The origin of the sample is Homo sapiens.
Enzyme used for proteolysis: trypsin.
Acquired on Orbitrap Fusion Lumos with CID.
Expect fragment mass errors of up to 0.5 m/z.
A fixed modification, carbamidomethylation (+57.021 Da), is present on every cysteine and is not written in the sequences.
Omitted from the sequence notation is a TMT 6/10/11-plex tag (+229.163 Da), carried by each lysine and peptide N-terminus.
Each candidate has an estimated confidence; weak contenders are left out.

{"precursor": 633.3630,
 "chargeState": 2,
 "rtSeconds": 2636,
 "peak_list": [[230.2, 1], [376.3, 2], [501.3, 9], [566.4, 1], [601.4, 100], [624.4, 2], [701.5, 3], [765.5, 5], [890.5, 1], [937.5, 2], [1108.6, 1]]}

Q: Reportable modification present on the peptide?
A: Yes, oxidation on M4.

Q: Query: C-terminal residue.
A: Residue: lysine (K).

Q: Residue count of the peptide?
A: 7 residues in total.

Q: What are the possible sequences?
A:
1) VGDM[Oxidation]LEK - 99%

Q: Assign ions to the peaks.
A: 376.3 (y1); 765.5 (y4); 937.5 (y6); 501.3 (b3); 890.5 (b6); 601.4 (y3-17); 624.4 (p-18^2+)